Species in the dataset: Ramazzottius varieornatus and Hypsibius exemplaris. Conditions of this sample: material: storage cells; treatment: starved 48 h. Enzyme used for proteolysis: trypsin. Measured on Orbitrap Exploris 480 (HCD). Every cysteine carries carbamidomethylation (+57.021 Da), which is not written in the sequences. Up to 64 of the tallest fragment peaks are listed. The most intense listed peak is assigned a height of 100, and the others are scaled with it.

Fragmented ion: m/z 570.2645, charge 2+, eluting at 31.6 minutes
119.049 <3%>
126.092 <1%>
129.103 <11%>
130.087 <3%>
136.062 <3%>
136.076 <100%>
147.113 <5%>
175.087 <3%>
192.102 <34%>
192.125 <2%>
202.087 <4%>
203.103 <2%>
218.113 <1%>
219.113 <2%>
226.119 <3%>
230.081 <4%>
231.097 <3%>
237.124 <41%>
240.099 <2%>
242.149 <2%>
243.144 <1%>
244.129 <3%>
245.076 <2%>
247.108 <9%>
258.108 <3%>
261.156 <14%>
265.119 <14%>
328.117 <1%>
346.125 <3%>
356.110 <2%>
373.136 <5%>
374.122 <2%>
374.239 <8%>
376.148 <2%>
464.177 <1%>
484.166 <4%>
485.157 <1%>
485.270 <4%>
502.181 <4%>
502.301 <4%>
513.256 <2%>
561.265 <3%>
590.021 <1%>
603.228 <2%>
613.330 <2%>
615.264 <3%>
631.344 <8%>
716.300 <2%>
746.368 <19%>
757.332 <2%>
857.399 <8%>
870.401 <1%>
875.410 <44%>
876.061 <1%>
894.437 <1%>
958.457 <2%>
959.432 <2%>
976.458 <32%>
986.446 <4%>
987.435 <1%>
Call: YTEDEQLNK (almost certain, 99%)
Elemental formula: C48H74N12O20
Precursor error: +0.2 ppm
Explained intensity: 80%
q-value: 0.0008
Protein: Heat shock protein HSP 90-alpha (BV898_05798, A0A1W0WYF6)
Position in protein: 276-284
Precursor neutral mass: 1138.514 Da
Ions assigned:
119.049 <3%> (unassigned)
126.092 <1%> (unassigned)
129.103 <11%> (y1-H2O)
130.087 <3%> (y1-NH3)
136.062 <3%> (unassigned)
136.076 <100%> (Imm-Y)
147.113 <5%> (y1)
175.087 <3%> (unassigned)
192.102 <34%> (unassigned)
192.125 <2%> (unassigned)
202.087 <4%> (unassigned)
203.103 <2%> (internal TE-CO)
218.113 <1%> (unassigned)
219.113 <2%> (unassigned)
226.119 <3%> (unassigned)
230.081 <4%> (unassigned)
231.097 <3%> (internal TE)
237.124 <41%> (a2)
240.099 <2%> (internal EQ-H2O)
242.149 <2%> (internal QL)
243.144 <1%> (y2-H2O)
244.129 <3%> (y2-NH3)
245.076 <2%> (internal ED)
247.108 <9%> (b2-H2O)
258.108 <3%> (internal EQ)
261.156 <14%> (y2)
265.119 <14%> (b2)
328.117 <1%> (unassigned)
346.125 <3%> (internal TED)
356.110 <2%> (internal EDE-H2O)
373.136 <5%> (internal DEQ)
374.122 <2%> (internal EDE)
374.239 <8%> (y3)
376.148 <2%> (b3-H2O)
464.177 <1%> (unassigned)
484.166 <4%> (unassigned)
485.157 <1%> (unassigned)
485.270 <4%> (y4-NH3)
502.181 <4%> (internal EDEQ)
502.301 <4%> (y4)
513.256 <2%> (unassigned)
561.265 <3%> (precursor-H2O++)
590.021 <1%> (unassigned)
603.228 <2%> (unassigned)
613.330 <2%> (y5-H2O)
615.264 <3%> (unassigned)
631.344 <8%> (y5)
716.300 <2%> (unassigned)
746.368 <19%> (y6)
757.332 <2%> (unassigned)
857.399 <8%> (y7-H2O)
870.401 <1%> (unassigned)
875.410 <44%> (y7)
876.061 <1%> (unassigned)
894.437 <1%> (unassigned)
958.457 <2%> (unassigned)
959.432 <2%> (y8-NH3)
976.458 <32%> (y8)
986.446 <4%> (unassigned)
987.435 <1%> (unassigned)